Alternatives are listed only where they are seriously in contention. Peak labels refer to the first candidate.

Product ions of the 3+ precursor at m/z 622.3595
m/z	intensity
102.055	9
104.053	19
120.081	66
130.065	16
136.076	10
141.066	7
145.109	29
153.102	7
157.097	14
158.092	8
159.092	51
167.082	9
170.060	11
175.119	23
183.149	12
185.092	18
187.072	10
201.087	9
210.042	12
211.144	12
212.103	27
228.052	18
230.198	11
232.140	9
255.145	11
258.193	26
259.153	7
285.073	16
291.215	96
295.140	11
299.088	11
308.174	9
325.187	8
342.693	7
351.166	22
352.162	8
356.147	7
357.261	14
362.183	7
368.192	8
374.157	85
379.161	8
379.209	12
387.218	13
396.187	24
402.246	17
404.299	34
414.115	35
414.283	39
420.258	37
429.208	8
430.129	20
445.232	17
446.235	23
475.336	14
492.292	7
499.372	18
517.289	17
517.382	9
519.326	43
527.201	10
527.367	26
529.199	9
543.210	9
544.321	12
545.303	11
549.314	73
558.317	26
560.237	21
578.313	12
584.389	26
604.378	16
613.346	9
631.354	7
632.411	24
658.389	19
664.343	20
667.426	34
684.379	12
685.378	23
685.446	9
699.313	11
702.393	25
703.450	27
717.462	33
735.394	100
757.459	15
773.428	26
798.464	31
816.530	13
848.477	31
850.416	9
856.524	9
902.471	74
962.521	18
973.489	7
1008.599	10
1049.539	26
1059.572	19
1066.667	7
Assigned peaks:
m/z 291.22: y_1 +K[iTRAQ4plex]
m/z 420.26: y_2 +E
m/z 519.33: y_3 +V
m/z 632.41: y_4 +L
m/z 703.45: y_5 +A
m/z 816.53: y_6 +L
m/z 544.32: b_4
m/z 631.35: b_5 +S
m/z 702.39: b_6 +A
m/z 773.43: b_7 +A
m/z 902.47: b_8 +E
m/z 1049.54: b_9 +F
m/z 402.25: y_2-H2O
m/z 613.35: b_5-H2O
m/z 684.38: b_6-H2O
m/z 102.06: Imm-E
m/z 120.08: Imm-F
m/z 145.11: intact tag
Top hit: [iTRAQ4plex]-QGTISAAEFLALVEK[iTRAQ4plex]
Confidence: 99%
PTMs: an iTRAQ 4-plex tag on the N-terminus and an iTRAQ 4-plex tag on K15 | Error: +0.9 ppm | Bond coverage: 11 of 14 | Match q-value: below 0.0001 | Source protein: EF-hand calcium-binding domain-containing protein 6 (Efcab6, Q6P1E8) | Protein positions: 1355-1369 | Protein's organism: Mus musculus

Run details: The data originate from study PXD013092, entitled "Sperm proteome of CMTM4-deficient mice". This sample is of Mus musculus origin. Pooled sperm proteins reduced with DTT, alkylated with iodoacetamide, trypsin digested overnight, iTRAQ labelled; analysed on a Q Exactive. Conditions of this sample: material: sperm; itraq mix: Cmtm4 knockout and wild type. Protease used: trypsin. Instrument used: Q Exactive.